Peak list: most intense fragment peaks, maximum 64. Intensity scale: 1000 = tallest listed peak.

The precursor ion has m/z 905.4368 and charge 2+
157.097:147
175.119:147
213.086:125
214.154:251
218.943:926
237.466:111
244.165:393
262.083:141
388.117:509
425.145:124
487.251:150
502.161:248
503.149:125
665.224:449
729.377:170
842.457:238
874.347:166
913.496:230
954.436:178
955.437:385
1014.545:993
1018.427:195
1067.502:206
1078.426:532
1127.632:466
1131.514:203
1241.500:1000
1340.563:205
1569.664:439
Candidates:
* EEM(ox)NYITAIIEDQPK: very strong
Mods: oxidation on M3
Chemical formula: C78H124N18O29S
Monoisotopic mass: 1808.8502 Da
Mass error: +4.9 ppm
Cleavages seen: 7 of 14
Measured neutral mass: 1808.859 Da
Order taken from the database: E1-Y5, I10-E11, D12-Q13, P14-K15
Interpreted peaks: 1014.545 y9 | 388.117 b3-H2O | 1127.632 y10 | 665.224 b5-H2O | 244.165 y2 | 502.161 b4-H2O | 842.457 y7 | 913.496 y8 | 729.377 y6 | 487.251 y4 | 262.083 M(ox)N internal | 503.149 b4-NH3 | 425.145 M(ox)NY internal

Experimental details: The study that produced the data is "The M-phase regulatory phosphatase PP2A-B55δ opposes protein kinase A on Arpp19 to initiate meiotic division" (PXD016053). The origin of the sample is Xenopus laevis. The digestion used trypsin. Source instrument: Q Exactive Plus.